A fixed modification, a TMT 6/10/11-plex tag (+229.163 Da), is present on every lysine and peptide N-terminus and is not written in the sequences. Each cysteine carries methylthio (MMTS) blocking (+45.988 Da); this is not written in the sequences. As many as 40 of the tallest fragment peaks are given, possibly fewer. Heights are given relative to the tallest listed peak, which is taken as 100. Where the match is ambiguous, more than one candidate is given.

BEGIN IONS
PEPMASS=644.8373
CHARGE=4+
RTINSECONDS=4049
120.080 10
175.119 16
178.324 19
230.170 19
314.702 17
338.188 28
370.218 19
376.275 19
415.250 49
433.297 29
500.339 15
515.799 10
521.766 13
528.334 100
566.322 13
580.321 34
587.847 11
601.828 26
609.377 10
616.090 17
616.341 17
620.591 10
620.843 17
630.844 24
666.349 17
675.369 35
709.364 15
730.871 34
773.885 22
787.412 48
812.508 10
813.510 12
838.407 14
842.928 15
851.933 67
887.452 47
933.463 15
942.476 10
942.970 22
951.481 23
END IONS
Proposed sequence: ANLM(ox)QAEIEELRASLEQTER - 0.99
PTMs: oxidation on M4
Chemical formula: C104[13C]4H183N30[15N]O39S
Calculated monoisotopic mass: 2575.3115 Da
Matched intensity: 59%
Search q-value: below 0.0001
Protein: Myosin-4 (Myh4, Q5SX39)
Measured neutral mass: 2575.320 Da
Ions assigned: 175.119 -> y1, 230.170 -> intact tag, 415.250 -> b2, 500.339 -> a3, 528.334 -> b3, 601.828 -> y10 2+, 666.349 -> y11 2+, 675.369 -> b4, 730.871 -> y12 2+, 787.412 -> y13 2+, 842.928 -> y14-H2O 2+, 851.933 -> y14 2+, 887.452 -> y15 2+, 933.463 -> y8, 942.476 -> y16-H2O 2+, 942.970 -> y16-NH3 2+, 951.481 -> y16 2+

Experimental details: Taxon: Mus musculus. Experimental condition: strain: C57BL/6J; material: quadriceps muscle; extract: TiO2 phosphopeptide enrichment (acetyl-lysine flow-through); sex: male; mixed groups: young, aged, aged + Corylin, pooled reference. Digest: trypsin. Spectra from Orbitrap Fusion Lumos.